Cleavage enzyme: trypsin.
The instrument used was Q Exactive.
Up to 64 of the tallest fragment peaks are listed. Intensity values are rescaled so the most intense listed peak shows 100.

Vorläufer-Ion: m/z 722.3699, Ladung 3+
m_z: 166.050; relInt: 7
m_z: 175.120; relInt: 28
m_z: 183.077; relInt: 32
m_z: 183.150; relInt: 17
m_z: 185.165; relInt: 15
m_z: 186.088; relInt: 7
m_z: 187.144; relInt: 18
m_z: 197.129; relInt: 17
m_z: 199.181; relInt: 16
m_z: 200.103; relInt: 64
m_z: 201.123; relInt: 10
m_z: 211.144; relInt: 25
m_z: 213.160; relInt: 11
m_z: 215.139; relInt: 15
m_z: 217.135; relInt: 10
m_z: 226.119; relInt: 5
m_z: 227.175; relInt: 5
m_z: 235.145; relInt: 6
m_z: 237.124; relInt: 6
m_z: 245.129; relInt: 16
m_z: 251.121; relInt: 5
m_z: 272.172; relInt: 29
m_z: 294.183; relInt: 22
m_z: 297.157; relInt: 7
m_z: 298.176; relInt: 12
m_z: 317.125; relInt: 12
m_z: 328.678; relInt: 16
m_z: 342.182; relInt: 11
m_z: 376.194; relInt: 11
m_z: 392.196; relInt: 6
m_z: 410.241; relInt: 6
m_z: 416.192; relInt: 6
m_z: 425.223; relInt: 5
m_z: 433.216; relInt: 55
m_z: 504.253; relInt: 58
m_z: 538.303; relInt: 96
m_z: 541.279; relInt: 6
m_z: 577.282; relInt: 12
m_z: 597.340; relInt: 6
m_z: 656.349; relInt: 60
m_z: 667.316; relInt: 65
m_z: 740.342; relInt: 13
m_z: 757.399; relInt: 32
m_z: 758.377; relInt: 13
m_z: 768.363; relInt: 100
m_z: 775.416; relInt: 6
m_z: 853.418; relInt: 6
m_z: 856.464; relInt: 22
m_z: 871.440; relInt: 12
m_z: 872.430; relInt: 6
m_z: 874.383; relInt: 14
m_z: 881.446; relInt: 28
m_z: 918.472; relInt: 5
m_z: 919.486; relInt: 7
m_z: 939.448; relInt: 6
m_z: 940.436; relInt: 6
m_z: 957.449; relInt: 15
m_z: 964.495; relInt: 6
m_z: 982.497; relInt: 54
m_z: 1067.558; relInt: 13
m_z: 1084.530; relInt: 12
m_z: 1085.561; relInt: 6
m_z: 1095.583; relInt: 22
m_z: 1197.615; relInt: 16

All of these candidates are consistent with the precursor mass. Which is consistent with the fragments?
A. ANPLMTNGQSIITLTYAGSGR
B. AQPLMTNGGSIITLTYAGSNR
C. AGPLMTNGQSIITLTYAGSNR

The answer is B, AQPLMTNGGSIITLTYAGSNR.

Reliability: 99%
Fragment ions: y7 = 768.36; y6 = 667.32; b2 = 200.10; y5 = 504.25; y4 = 433.22; y9 = 982.50; b2-NH3 = 183.08; y8 = 881.45; y1 = 175.12; int(PL) = 211.14; y10 = 1095.58; int(IT-CO) = 187.14; int(IT-H2O) = 197.13; int(PL-CO) = 183.15; int(II-CO) = 199.18; b10 = 957.45; int(IT) = 215.14; y3 = 376.19; int(SI) = 201.12; b3 = 297.16; b4 = 410.24; y9-H2O = 964.50; b5 = 541.28; y4-NH3 = 416.19; int(II) = 227.18; int(QP) = 226.12